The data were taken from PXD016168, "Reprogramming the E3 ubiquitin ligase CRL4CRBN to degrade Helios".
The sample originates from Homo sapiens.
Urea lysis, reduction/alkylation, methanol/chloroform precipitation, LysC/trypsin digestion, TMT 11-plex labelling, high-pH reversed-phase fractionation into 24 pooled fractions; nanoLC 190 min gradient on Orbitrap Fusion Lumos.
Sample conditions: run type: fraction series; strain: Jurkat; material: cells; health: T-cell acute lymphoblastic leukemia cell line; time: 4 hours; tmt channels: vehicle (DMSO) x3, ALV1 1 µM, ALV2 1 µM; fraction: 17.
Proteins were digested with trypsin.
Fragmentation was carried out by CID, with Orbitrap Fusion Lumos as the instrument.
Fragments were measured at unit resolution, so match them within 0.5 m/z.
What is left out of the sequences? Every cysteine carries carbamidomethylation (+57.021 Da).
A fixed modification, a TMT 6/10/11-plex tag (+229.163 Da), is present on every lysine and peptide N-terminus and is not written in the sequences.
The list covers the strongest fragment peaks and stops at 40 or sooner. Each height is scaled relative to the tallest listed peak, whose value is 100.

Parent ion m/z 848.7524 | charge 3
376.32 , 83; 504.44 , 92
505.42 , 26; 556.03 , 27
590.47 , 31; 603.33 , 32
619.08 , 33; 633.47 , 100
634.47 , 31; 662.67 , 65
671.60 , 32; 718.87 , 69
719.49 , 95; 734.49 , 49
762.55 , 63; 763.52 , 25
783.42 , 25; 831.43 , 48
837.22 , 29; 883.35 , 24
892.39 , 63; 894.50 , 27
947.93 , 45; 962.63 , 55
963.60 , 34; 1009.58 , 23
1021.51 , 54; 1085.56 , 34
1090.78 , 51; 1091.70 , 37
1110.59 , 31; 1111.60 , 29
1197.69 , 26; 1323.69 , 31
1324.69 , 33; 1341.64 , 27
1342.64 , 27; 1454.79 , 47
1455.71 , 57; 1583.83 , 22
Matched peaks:
- y1 +K, 376.32
- y2 +Q, 504.44
- y3 +E, 633.47
- y4 +E, 762.55
- y6 +LS, 962.63
- y7 +Q, 1090.78
- b3 +EML, 603.33
- b4 +M, 734.49
- b5 +C, 894.50
- b6 +D, 1009.58
- b7 +T, 1110.59
- b7^2, 556.03
- b8 +S, 1197.69
- b10 +GS, 1341.64
- b10^2, 671.60
- b11 +I, 1454.79
- b14^2 +QLS, 892.39
- b9-H2O^2, 619.08
- b10-H2O, 1323.69
- b10-H2O^2, 662.67
- b11-H2O^2, 718.87
- b14-H2O^2, 883.35
- y2+i, 505.42
- y3+i, 634.47
- y4+i, 763.52
- y6+i, 963.60
- y7+i, 1091.70
- b10-H2O+i, 1324.69
- b10+i, 1342.64
Proposed peptides:
1. EMLMCDTSGSIQLSEEQK [99%]
PTMs: only the fixed ones
Chemical formula: C99[13C]8H180N24[15N]2O38S3
Backbone bonds with an ion: 13 of 17
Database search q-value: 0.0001
Protein's organism: Homo sapiens
Observed mass: 2543.235 Da
Order not fixed by the main ion series: E1-L3, G9-S10, L13-S14